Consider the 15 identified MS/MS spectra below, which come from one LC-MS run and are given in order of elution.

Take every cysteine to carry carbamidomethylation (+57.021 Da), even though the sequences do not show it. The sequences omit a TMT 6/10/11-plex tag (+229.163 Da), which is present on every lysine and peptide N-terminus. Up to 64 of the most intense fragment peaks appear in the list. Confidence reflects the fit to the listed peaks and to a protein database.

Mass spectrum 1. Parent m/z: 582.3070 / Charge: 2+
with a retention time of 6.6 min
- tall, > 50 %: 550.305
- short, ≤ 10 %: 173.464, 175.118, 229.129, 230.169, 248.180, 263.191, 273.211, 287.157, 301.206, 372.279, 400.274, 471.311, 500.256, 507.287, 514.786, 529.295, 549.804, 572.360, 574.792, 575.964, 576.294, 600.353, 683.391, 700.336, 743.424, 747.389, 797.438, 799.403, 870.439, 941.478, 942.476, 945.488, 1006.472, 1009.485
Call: AVAEM(+15.99)NQR, fairly confident, 90%
Modified residues: oxidation on M5 | Elemental formula: C44[13C]4H83N14[15N]O16S | Precursor mass error: +2.3 ppm | Source protein: Polyadenylate-binding protein (CTHT_0042990, G0SAP2)
Assignments: 175.118 is y1, 301.206 is b1, 400.274 is b2, 471.311 is b3, 600.353 is b4, 747.389 is b5, 500.256 is y4-CH4SO, 700.336 is y6-CH4SO, 799.403 is y7-CH4SO, 683.391 is b5-CH4SO, 273.211 is a1, 372.279 is a2, 572.360 is a4, 550.305 is parent-CH4SO²⁺, 230.169 is intact tag

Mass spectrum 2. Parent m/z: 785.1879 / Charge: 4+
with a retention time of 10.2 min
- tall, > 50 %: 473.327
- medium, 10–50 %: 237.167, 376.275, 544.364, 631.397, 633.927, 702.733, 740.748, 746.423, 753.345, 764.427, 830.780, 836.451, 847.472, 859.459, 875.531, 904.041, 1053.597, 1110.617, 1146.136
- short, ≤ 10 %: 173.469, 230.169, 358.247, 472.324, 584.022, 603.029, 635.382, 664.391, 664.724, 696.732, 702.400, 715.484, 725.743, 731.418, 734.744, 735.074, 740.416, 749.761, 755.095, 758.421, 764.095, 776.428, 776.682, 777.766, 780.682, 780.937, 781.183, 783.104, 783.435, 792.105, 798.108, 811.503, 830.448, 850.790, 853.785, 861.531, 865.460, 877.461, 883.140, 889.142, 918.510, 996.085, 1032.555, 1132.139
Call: QKPPKPSGNQGPSDNATDSAPK, confident, 99%
Modified residues: only the fixed ones | Elemental formula: C124[13C]16H229N33[15N]4O43 | Precursor mass error: -2.0 ppm | Source protein: Putative cell fusion protein (CTHT_0014600, G0S1S1)
Assignments: 376.275 is y1, 473.327 is y2, 237.167 is y2²⁺, 544.364 is y3, 631.397 is y4, 746.423 is y5, 847.472 is y6, 918.510 is y7, 1032.555 is y8, 715.484 is b2, 358.247 is b2²⁺, 633.927 is b5²⁺, 811.503 is b9²⁺, 875.531 is b10²⁺, 584.022 is b10³⁺, 904.041 is b11²⁺, 603.029 is b11³⁺, 635.382 is b12³⁺, 996.085 is b13²⁺, 664.391 is b13³⁺, 1053.597 is b14²⁺, 702.733 is b14³⁺, 1110.617 is b15²⁺, 740.748 is b15³⁺, 1146.136 is b16²⁺, 764.427 is b16³⁺, 798.108 is b17³⁺, 836.451 is b18³⁺, 865.460 is b19³⁺, 889.142 is b20³⁺, 830.448 is y6-NH3, 780.682 is parent-H2O⁴⁺, 780.937 is parent-NH3⁴⁺, 230.169 is intact tag, 664.724 is b13³⁺ 13C, 781.183 is parent-NH3⁴⁺ 13C

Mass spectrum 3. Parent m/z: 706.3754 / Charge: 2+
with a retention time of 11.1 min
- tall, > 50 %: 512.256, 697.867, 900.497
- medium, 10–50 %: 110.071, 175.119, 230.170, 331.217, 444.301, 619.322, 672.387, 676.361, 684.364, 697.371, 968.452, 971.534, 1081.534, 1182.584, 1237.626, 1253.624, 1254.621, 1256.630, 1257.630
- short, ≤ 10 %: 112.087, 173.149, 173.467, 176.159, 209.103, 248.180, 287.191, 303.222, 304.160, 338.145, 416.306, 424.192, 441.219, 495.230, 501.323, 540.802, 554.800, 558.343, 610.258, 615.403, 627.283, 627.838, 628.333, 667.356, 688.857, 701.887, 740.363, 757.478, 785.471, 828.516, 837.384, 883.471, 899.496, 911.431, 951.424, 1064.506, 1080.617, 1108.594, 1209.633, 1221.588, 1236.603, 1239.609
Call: TIGGNLDAHER, confident, 99%
Modified residues: only the fixed ones | Elemental formula: C56[13C]4H99N18[15N]O20 | Precursor mass error: -4.0 ppm | Source protein: MIF4G domain-containing protein (CTHT_0071550, G0SFP0)
Assignments: 175.119 is y1, 304.160 is y2, 441.219 is y3, 512.256 is y4, 627.283 is y5, 740.363 is y6, 911.431 is y8, 968.452 is y9, 1081.534 is y10, 331.217 is b1, 444.301 is b2, 501.323 is b3, 558.343 is b4, 672.387 is b5, 785.471 is b6, 900.497 is b7, 971.534 is b8, 1108.594 is b9, 554.800 is b9²⁺, 1237.626 is b10, 619.322 is b10²⁺, 424.192 is y3-NH3, 495.230 is y4-NH3, 610.258 is y5-NH3, 837.384 is y7-NH3, 951.424 is y9-NH3, 1064.506 is y10-NH3, 883.471 is b7-NH3, 303.222 is a1, 416.306 is a2, 757.478 is a6, 1209.633 is a10, 697.371 is parent-H2O²⁺, 697.867 is parent-NH3²⁺, 209.103 is internal AH, 338.145 is internal AHE, 110.071 is imm(H), 112.087 is imm(R-NH3), 230.170 is intact tag

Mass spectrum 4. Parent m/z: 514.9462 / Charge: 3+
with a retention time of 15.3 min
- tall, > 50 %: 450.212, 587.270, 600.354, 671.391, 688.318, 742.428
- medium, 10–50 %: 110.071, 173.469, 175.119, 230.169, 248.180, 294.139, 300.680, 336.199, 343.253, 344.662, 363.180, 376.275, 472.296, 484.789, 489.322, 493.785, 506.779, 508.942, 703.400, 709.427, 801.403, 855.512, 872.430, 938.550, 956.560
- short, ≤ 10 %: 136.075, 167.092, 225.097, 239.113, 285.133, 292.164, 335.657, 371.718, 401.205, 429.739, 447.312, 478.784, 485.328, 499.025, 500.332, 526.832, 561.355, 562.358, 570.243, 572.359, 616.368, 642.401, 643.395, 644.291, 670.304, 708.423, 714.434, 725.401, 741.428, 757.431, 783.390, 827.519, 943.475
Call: LEQAALTHSGMR, confident, 99%
Modified residues: only the fixed ones | Elemental formula: C62[13C]4H112N19[15N]O20S | Precursor mass error: -1.2 ppm | Source protein: Ribonuclease III-like protein (CTHT_0005990, G0RYA4)
Assignments: 175.119 is y1, 363.180 is y3, 450.212 is y4, 587.270 is y5, 294.139 is y5²⁺, 688.318 is y6, 344.662 is y6²⁺, 801.403 is y7, 401.205 is y7²⁺, 943.475 is y9, 343.253 is b1, 472.296 is b2, 600.354 is b3, 671.391 is b4, 742.428 is b5, 855.512 is b6, 956.560 is b7, 570.243 is y5-NH3, 285.133 is y5-H2O²⁺, 670.304 is y6-H2O, 335.657 is y6-H2O²⁺, 783.390 is y7-H2O, 725.401 is b5-NH3, 938.550 is b7-H2O, 572.359 is a3, 643.395 is a4, 714.434 is a5, 827.519 is a6, 508.942 is parent-H2O³⁺, 225.097 is internal HS, 239.113 is internal TH, 110.071 is imm(H), 230.169 is intact tag

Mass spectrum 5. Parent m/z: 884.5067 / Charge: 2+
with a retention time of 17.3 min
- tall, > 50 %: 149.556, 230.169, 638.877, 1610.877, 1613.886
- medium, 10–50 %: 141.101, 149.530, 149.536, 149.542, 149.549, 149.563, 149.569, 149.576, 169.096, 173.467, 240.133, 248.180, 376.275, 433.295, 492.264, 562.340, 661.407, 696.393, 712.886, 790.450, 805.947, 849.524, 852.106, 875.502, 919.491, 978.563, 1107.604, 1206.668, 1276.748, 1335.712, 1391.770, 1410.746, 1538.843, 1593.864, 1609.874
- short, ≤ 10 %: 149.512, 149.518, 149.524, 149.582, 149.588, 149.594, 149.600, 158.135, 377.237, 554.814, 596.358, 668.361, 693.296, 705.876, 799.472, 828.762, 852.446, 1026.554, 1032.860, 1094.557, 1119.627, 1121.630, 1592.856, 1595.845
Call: FDKEEVEGK, confident, 99%
Modified residues: only the fixed ones | Elemental formula: C71[13C]12H133N14[15N]3O24 | Precursor mass error: -2.0 ppm | Source protein: DUF1772 domain-containing protein (CTHT_0056090, G0SC64)
Assignments: 376.275 is y1, 433.295 is y2, 562.340 is y3, 661.407 is y4, 790.450 is y5, 919.491 is y6, 1276.748 is y7, 638.877 is y7²⁺, 1391.770 is y8, 696.393 is y8²⁺, 377.237 is b1, 492.264 is b2, 849.524 is b3, 978.563 is b4, 1107.604 is b5, 1206.668 is b6, 1335.712 is b7, 668.361 is b7²⁺, 875.502 is parent-H2O²⁺, 230.169 is intact tag

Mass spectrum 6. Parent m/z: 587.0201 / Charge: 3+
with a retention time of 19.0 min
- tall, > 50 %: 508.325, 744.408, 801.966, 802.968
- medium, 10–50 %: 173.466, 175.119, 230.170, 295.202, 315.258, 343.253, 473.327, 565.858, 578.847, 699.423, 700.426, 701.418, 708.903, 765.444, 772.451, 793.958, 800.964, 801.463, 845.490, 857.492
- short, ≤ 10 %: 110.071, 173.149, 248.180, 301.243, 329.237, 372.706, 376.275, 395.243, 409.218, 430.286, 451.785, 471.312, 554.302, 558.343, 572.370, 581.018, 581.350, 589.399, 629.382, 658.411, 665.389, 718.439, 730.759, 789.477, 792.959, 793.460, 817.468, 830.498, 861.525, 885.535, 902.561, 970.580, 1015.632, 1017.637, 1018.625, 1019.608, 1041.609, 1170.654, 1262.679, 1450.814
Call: ISQADLLAEGKR, confident, 99%
Modified residues: only the fixed ones | Elemental formula: C71[13C]8H137N19[15N]2O23 | Precursor mass error: -1.2 ppm | Source protein: 5-methyltetrahydropteroyltriglutamate--homocysteine S-methyltransferase (CTHT_0023250, G0S4R4)
Assignments: 175.119 is y1, 589.399 is y3, 295.202 is y3²⁺, 718.439 is y4, 789.477 is y5, 395.243 is y5²⁺, 902.561 is y6, 451.785 is y6²⁺, 508.325 is y7²⁺, 665.389 is y10²⁺, 708.903 is y11²⁺, 343.253 is b1, 430.286 is b2, 558.343 is b3, 629.382 is b4, 744.408 is b5, 857.492 is b6, 970.580 is b7, 1041.609 is b8, 1170.654 is b9, 572.370 is y3-NH3, 700.426 is y4-H2O, 701.418 is y4-NH3, 772.451 is y5-NH3, 885.535 is y6-NH3, 315.258 is a1, 581.018 is parent-H2O³⁺, 581.350 is parent-NH3³⁺, 230.170 is intact tag

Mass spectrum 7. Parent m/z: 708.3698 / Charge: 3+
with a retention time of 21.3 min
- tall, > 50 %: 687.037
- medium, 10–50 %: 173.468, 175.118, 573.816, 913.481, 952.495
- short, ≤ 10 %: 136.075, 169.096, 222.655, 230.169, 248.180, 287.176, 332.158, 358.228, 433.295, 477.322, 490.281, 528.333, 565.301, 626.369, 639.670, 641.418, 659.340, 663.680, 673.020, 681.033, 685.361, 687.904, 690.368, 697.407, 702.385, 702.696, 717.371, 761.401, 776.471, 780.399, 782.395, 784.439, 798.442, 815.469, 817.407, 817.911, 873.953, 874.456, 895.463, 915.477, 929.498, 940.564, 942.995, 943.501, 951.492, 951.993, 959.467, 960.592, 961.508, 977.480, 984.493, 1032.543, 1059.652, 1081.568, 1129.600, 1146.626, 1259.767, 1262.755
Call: M(+15.99)LAEASEPAYLEEIRR, confident, 99%
Modified residues: oxidation on M1 | Elemental formula: C89[13C]4H152N23[15N]O30S | Precursor mass error: -2.6 ppm | Source protein: Nuclear segregation protein (Bfr1)-like protein (CTHT_0030150, G0S3P7)
Assignments: 175.118 is y1, 222.655 is y3²⁺, 287.176 is y4²⁺, 702.385 is y5, 815.469 is y6, 1146.626 is y9, 573.816 is y9²⁺, 717.371 is y12²⁺, 817.407 is y14²⁺, 873.953 is y15²⁺, 690.368 is b4, 761.401 is b5, 977.480 is b7, 685.361 is y5-NH3, 798.442 is y6-NH3, 961.508 is y7-NH3, 1032.543 is y8-NH3, 1129.600 is y9-NH3, 565.301 is y9-NH3²⁺, 626.369 is b4-CH4SO, 697.407 is b5-CH4SO, 784.439 is b6-CH4SO, 913.481 is b7-CH4SO, 959.467 is b7-H2O, 1081.568 is b9-CH4SO, 687.037 is parent-CH4SO³⁺, 702.696 is parent-NH3³⁺, 332.158 is internal PAY, 136.075 is imm(Y), 230.169 is intact tag, 817.911 is y14²⁺ 13C, 874.456 is y15²⁺ 13C
Likely co-fragmented peptide: QVAIALDTK, charge 2, m/z 708.95; its peaks: 477.322 is y2, 528.333 is b3, 641.418 is b4, 776.471 is y5, 940.564 is b7, 960.592 is y7, 1059.652 is y8

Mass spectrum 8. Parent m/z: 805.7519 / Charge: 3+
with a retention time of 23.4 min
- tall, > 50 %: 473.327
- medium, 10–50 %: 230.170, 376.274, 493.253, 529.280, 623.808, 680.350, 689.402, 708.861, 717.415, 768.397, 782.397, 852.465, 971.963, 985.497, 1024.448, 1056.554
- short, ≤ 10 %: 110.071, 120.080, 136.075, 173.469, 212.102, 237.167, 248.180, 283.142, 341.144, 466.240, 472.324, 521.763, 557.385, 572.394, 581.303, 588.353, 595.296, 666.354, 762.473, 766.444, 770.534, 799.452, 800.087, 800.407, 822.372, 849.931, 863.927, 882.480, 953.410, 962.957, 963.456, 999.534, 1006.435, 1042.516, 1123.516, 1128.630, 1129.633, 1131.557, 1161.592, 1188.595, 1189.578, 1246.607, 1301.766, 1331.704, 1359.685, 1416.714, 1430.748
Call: RGQNNADGFGIGFYTDPK, confident, 99%
Modified residues: only the fixed ones | Elemental formula: C102[13C]8H165N27[15N]2O32 | Precursor mass error: -1.9 ppm | Source protein: Amidophosphoribosyltransferase-like protein (CTHT_0065840, G0SGC6)
Assignments: 376.274 is y1, 473.327 is y2, 237.167 is y2²⁺, 588.353 is y3, 689.402 is y4, 852.465 is y5, 999.534 is y6, 1056.554 is y7, 1430.748 is y11, 985.497 is b7, 493.253 is b7²⁺, 1042.516 is b8, 521.763 is b8²⁺, 1189.578 is b9, 595.296 is b9²⁺, 1246.607 is b10, 623.808 is b10²⁺, 1359.685 is b11, 680.350 is b11²⁺, 1416.714 is b12, 708.861 is b12²⁺, 782.397 is b13²⁺, 863.927 is b14²⁺, 971.963 is b16²⁺, 962.957 is b16-H2O²⁺, 963.456 is b16-NH3²⁺, 1161.592 is a9, 1331.704 is a11, 120.080 is imm(F), 136.075 is imm(Y), 230.170 is intact tag

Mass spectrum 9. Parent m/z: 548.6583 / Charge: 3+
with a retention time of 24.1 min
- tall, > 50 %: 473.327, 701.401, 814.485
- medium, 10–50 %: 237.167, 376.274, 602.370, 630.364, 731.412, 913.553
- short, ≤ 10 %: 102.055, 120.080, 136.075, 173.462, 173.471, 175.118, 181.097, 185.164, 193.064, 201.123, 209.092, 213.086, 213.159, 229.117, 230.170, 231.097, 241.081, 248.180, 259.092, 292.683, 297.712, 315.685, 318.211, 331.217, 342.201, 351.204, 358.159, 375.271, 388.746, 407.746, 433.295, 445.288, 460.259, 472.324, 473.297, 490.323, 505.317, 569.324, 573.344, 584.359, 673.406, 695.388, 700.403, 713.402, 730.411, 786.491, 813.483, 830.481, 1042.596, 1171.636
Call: TELGALVEEPK, confident, 99%
Modified residues: only the fixed ones | Elemental formula: C68[13C]8H128N14[15N]2O23 | Precursor mass error: -1.0 ppm | Source protein: PARP-type domain-containing protein (CTHT_0014560, G0S1R7)
Assignments: 376.274 is y1, 473.327 is y2, 237.167 is y2²⁺, 602.370 is y3, 731.412 is y4, 830.481 is y5, 331.217 is b1, 460.259 is b2, 573.344 is b3, 630.364 is b4, 701.401 is b5, 814.485 is b6, 913.553 is b7, 1042.596 is b8, 1171.636 is b9, 584.359 is y3-H2O, 292.683 is y3-H2O²⁺, 713.402 is y4-H2O, 673.406 is a5, 786.491 is a6, 185.164 is internal LV-CO, 201.123 is internal VE-CO, 213.159 is internal LV, 229.117 is internal VE, 231.097 is internal EE-CO, 241.081 is internal EE-H2O, 259.092 is internal EE, 342.201 is internal LVE, 358.159 is internal VEE, 102.055 is imm(E), 230.170 is intact tag

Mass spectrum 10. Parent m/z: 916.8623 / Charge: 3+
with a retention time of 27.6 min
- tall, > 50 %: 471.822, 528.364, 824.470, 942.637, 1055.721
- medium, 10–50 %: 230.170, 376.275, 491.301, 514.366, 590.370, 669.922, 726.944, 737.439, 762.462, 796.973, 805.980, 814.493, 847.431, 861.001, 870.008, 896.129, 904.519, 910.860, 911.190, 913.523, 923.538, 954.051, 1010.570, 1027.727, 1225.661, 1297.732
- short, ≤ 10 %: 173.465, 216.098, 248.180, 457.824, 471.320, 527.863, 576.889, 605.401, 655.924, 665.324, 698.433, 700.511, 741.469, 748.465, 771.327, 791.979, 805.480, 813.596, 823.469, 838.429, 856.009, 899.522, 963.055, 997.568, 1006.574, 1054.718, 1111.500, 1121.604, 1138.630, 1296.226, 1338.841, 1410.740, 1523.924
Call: LKLEIPGEGGASQSVSFVDK, confident, 99%
Modified residues: only the fixed ones | Elemental formula: C115[13C]12H209N26[15N]3O37 | Precursor mass error: -1.0 ppm | Source protein: Ubiquitin carboxyl-terminal hydrolase (CTHT_0011600, G0S0X7)
Assignments: 376.275 is y1, 491.301 is y2, 590.370 is y3, 737.439 is y4, 824.470 is y5, 923.538 is y6, 1010.570 is y7, 1138.630 is y8, 1225.661 is y9, 1410.740 is y12, 847.431 is y15²⁺, 700.511 is b2, 813.596 is b3, 942.637 is b4, 471.822 is b4²⁺, 1055.721 is b5, 528.364 is b5²⁺, 576.889 is b6²⁺, 605.401 is b7²⁺, 1338.841 is b8, 669.922 is b8²⁺, 698.433 is b9²⁺, 726.944 is b10²⁺, 1523.924 is b11, 762.462 is b11²⁺, 805.980 is b12²⁺, 870.008 is b13²⁺, 913.523 is b14²⁺, 963.055 is b15²⁺, 1006.574 is b16²⁺, 1121.604 is y8-NH3, 838.429 is y15-H2O²⁺, 796.973 is b12-H2O²⁺, 861.001 is b13-H2O²⁺, 904.519 is b14-H2O²⁺, 954.051 is b15-H2O²⁺, 997.568 is b16-H2O²⁺, 1027.727 is a5, 910.860 is parent-H2O³⁺, 911.190 is parent-NH3³⁺, 216.098 is internal SQ, 230.170 is intact tag

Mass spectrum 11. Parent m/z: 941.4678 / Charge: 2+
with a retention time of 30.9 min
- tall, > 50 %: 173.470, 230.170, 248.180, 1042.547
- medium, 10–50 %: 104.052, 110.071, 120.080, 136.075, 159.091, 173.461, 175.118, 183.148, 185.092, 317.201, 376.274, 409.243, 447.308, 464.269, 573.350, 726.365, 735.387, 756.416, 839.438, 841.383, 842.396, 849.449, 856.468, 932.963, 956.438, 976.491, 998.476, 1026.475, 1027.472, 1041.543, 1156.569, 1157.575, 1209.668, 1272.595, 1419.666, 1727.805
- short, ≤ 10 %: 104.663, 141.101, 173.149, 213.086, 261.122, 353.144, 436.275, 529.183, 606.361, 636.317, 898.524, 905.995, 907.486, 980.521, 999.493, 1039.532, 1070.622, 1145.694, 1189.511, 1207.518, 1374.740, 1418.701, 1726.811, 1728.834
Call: SFFDDGGAPPLTWSR, confident, 99%
Modified residues: only the fixed ones | Elemental formula: C84[13C]4H125N20[15N]O25 | Precursor mass error: -2.6 ppm | Source protein: Class E vacuolar protein-sorting machinery protein HSE1 (CTHT_0022990, G0S4I9)
Assignments: 175.118 is y1, 856.468 is y7, 1041.543 is y10, 1156.569 is y11, 317.201 is b1, 464.269 is b2, 726.365 is b4, 841.383 is b5, 1026.475 is b8, 839.438 is y7-NH3, 436.275 is a2, 998.476 is a8, 932.963 is parent-NH3²⁺, 409.243 is internal PPLT, 120.080 is imm(F), 159.091 is imm(W), 230.170 is intact tag, 1027.472 is b8 13C

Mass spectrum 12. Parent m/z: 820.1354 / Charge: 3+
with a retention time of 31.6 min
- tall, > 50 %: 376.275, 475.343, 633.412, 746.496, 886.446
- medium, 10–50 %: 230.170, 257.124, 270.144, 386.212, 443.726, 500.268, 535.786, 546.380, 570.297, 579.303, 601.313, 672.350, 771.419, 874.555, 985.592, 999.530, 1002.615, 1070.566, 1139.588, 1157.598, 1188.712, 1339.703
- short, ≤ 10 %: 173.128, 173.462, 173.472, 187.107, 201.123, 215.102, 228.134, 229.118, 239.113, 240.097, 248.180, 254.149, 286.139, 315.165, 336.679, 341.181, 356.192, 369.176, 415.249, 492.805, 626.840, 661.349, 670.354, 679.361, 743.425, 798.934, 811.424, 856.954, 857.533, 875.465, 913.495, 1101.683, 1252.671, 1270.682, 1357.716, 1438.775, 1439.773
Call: GQGEAVDLASLSVQQLSAVK, confident, 99%
Modified residues: only the fixed ones | Elemental formula: C101[13C]8H186N26[15N]2O35 | Precursor mass error: -0.0 ppm | Source protein: Uncharacterized protein (CTHT_0008950, G0S070)
Assignments: 376.275 is y1, 475.343 is y2, 546.380 is y3, 633.412 is y4, 746.496 is y5, 874.555 is y6, 1002.615 is y7, 1101.683 is y8, 1188.712 is y9, 415.249 is b2, 601.313 is b4, 672.350 is b5, 771.419 is b6, 886.446 is b7, 999.530 is b8, 1070.566 is b9, 1157.598 is b10, 1270.682 is b11, 1357.716 is b12, 857.533 is y6-NH3, 985.592 is y7-NH3, 492.805 is y7-H2O²⁺, 1139.588 is b10-H2O, 1252.671 is b11-H2O, 1339.703 is b12-H2O, 1438.775 is b13-H2O, 743.425 is a6, 173.128 is internal SL-CO, 187.107 is internal SV, 201.123 is internal SL, 215.102 is internal VD, 228.134 is internal VQ, 229.118 is internal DL, 257.124 is internal QQ, 286.139 is internal AVD, 315.165 is internal SVQ, 356.192 is internal VQQ, 230.170 is intact tag, 1439.773 is b13-H2O 13C

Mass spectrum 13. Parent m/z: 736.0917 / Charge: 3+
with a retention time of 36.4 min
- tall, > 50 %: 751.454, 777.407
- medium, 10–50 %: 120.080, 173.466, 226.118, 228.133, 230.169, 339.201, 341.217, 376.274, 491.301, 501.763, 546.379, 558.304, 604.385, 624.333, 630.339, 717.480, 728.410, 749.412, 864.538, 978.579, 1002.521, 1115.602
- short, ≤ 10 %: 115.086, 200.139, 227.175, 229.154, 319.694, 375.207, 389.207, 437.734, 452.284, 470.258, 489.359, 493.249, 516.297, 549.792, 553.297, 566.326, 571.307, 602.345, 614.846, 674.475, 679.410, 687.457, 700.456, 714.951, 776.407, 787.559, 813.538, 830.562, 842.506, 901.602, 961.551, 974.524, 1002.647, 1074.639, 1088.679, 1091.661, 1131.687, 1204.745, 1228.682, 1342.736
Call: ASQNFPQLLNLFLDK, confident, 99%
Modified residues: only the fixed ones | Elemental formula: C97[13C]8H166N22[15N]2O27 | Precursor mass error: -1.4 ppm | Source protein: Putative rho guanyl-nucleotide exchange factor (CTHT_0036870, G0S7M6)
Assignments: 376.274 is y1, 491.301 is y2, 604.385 is y3, 751.454 is y4, 864.538 is y5, 978.579 is y6, 1091.661 is y7, 1204.745 is y8, 516.297 is b3, 630.339 is b4, 777.407 is b5, 1002.521 is b7, 1115.602 is b8, 1228.682 is b9, 1342.736 is b10, 961.551 is y6-NH3, 1074.639 is y7-NH3, 602.345 is a4, 749.412 is a5, 974.524 is a7, 200.139 is internal LN-CO, 226.118 is internal PQ, 227.175 is internal LL, 228.133 is internal LN, 339.201 is internal PQL, 341.217 is internal LLN, 452.284 is internal PQLL, 566.326 is internal PQLLN, 679.410 is internal PQLLNL, 120.080 is imm(F), 230.169 is intact tag

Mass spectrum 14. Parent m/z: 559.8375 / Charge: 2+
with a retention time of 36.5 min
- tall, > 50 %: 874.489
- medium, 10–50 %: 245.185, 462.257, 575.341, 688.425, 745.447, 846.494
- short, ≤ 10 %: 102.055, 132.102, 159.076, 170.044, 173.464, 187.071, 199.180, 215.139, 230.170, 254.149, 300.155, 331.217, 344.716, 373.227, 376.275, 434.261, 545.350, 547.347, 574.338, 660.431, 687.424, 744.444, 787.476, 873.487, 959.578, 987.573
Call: TMLLGELI, confident, 99%
Modified residues: only the fixed ones | Elemental formula: C48[13C]4H92N9[15N]O14S | Precursor mass error: -1.4 ppm | Source protein: Anaphase-promoting complex subunit 4-like WD40 domain-containing protein (CTHT_0047230, G0S9U7)
Assignments: 132.102 is y1, 245.185 is y2, 331.217 is b1, 462.257 is b2, 575.341 is b3, 688.425 is b4, 745.447 is b5, 874.489 is b6, 987.573 is b7, 434.261 is a2, 547.347 is a3, 660.431 is a4, 846.494 is a6, 959.578 is a7, 159.076 is internal GE-CO, 187.071 is internal GE, 300.155 is internal LGE, 102.055 is imm(E), 230.170 is intact tag

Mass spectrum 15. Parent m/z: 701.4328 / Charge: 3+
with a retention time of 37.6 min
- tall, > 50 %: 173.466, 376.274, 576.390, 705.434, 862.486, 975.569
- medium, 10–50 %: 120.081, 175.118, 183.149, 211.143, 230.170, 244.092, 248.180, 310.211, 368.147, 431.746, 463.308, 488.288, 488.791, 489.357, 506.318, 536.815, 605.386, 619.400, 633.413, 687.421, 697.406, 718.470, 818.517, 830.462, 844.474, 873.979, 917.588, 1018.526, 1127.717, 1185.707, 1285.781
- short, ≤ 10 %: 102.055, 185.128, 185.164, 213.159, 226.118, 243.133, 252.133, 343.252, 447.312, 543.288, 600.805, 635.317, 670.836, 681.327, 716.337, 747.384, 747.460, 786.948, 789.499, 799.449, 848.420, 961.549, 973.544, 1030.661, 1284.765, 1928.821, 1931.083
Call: YILQDLPIVIESLK, confident, 99%
Modified residues: only the fixed ones | Elemental formula: C94[13C]8H170N18[15N]2O26 | Precursor mass error: -1.8 ppm | Source protein: O-methyltransferase-like protein (CTHT_0039970, G0S8Q5)
Assignments: 376.274 is y1, 489.357 is y2, 576.390 is y3, 705.434 is y4, 818.517 is y5, 917.588 is y6, 1030.661 is y7, 1127.717 is y8, 506.318 is b2, 619.400 is b3, 747.460 is b4, 862.486 is b5, 975.569 is b6, 1185.707 is b8, 1284.765 is b9, 687.421 is y4-H2O, 844.474 is b5-H2O, 183.149 is internal LP-CO, 185.164 is internal IV-CO, 211.143 is internal LP, 213.159 is internal IV, 243.133 is internal IE, 244.092 is internal QD, 310.211 is internal PIV, 102.055 is imm(E), 230.170 is intact tag

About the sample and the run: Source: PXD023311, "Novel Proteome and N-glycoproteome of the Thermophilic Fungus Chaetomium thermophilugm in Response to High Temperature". The biological source of the sample is Thermochaetoides thermophila. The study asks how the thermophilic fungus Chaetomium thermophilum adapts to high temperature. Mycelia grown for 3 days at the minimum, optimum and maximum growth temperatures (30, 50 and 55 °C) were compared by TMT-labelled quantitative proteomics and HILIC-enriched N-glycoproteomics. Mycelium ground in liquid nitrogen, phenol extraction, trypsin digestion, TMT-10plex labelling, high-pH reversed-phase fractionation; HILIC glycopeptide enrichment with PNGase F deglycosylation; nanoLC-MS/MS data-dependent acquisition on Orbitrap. Conditions of this sample: strain: CGMCC 3.17990; material: mycelium; medium: CCM medium; time: 3 days growth; temperature: 30, 50 and 55 °C mixed in one TMT set; fraction: 9. Protease: trypsin. Acquisition: HCD on Q Exactive Plus.